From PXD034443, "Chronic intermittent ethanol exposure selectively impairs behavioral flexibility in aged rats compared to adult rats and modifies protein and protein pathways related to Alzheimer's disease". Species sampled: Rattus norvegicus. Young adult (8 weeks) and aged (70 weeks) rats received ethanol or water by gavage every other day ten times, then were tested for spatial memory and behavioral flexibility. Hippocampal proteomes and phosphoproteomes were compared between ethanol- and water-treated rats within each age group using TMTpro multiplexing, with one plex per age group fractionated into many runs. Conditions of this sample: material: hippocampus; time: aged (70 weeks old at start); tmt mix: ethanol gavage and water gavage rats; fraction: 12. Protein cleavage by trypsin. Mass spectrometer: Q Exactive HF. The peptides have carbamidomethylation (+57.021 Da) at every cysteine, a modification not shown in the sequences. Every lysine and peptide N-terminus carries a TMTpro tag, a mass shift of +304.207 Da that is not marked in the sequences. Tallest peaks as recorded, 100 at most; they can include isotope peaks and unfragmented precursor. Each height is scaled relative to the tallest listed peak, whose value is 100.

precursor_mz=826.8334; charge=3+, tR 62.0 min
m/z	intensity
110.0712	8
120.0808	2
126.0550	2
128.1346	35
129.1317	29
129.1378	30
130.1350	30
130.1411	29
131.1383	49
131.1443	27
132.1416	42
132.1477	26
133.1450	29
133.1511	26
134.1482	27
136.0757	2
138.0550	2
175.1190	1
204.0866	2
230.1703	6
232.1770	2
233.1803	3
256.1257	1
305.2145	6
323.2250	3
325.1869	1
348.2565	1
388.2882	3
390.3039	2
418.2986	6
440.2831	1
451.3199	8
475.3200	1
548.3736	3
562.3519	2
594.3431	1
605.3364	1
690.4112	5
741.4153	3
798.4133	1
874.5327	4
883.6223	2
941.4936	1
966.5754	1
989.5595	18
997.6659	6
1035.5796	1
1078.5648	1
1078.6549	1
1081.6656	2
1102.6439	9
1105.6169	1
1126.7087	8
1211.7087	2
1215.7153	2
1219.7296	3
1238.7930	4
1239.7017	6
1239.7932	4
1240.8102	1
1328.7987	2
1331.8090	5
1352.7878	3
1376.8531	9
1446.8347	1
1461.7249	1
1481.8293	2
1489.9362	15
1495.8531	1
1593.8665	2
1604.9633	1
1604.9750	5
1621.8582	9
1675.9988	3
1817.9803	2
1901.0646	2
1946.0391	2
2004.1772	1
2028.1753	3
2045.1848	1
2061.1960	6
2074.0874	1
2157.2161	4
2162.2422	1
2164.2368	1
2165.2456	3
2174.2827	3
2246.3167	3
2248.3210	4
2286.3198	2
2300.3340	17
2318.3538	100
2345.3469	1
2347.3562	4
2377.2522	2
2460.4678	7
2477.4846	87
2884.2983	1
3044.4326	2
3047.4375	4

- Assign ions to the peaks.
  451.3199 [y1 +K] | 883.6223 [y2 +K] | 997.6659 [y3 +N] | 1126.7087 [y4 +E] | 1239.7932 [y5 +L] | 1376.8531 [y6 +H] | 1489.9362 [y7 +L] | 1604.9633 [y8 +D] | 1675.9988 [y9 +A] | 2004.1772 [y12 +SQL] | 2061.1960 [y13 +G] | 418.2986 [b1 +L] | 475.3200 [b2 +G] | 562.3519 [b3 +S] | 690.4112 [b4 +Q] | 874.5327 [b6 +LA] | 989.5595 [b7 +D] | 1102.6439 [b8 +L] | 1239.7017 [b9 +H] | 1352.7878 [b10 +L] | 1481.8293 [b11 +E] | 741.4153 [b11^2] | 2028.1753 [b13 +NK] | 390.3039 [a1] | 1211.7087 [a9] | 110.0712 [Imm-H] | 305.2145 [whole tag] | 128.1346 [reporter] | 129.1317 [reporter] | 129.1378 [reporter] | 130.1350 [reporter] | 130.1411 [reporter] | 131.1383 [reporter] | 131.1443 [reporter] | 132.1416 [reporter] | 132.1477 [reporter] | 133.1450 [reporter] | 133.1511 [reporter] | 134.1482 [reporter]

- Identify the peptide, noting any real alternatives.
  - LGSQLADLHLENKK - 0.99

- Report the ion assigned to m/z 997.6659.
  The annotation at m/z 997.6659 is y3, which stands for the last 3 residues (NKK), charge 1+.

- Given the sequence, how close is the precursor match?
  The calculated m/z equals 826.8335; accordingly, the error equals -0.2 ppm.

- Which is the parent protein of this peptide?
  protein-ribulosamine 3-kinase (Fn3krp, F7F739), residues 629 to 642.